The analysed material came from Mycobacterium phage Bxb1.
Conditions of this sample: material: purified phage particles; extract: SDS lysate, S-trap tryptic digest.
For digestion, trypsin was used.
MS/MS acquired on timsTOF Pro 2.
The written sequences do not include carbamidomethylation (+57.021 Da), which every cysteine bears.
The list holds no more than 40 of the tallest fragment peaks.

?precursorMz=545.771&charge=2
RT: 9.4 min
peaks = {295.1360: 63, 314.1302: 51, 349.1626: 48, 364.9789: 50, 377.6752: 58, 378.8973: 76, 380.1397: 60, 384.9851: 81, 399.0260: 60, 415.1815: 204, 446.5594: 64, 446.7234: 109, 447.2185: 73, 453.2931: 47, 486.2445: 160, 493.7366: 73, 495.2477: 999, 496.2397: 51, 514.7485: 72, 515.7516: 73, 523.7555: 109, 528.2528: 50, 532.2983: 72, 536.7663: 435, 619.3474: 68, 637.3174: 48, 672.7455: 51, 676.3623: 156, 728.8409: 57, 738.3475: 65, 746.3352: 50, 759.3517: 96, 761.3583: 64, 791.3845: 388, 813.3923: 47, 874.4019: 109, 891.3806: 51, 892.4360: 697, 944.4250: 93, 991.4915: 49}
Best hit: TPTDGSVTNAK
How sure: 0.99
Theoretical neutral mass: 1089.5302 Da
Matched intensity: 67%
Backbone bonds with an ion: 8 of 10
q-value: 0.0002
Protein: Minor tail protein gp31 C-terminal domain-containing protein (4, Q9B0B7)
Position in protein: 292-302
Observed mass: 1089.527 Da
Order taken from the database: V7-T8, N9-A10
Fragment matches: 415.18 is b4, 446.72 is y9++, 486.24 is y10-H2O++, 495.25 is y10++, 532.30 is y5, 536.77 is prec-H2O++, 619.35 is y6, 676.36 is y7, 759.35 is b8, 791.38 is y8, 892.44 is y9, 944.43 is b10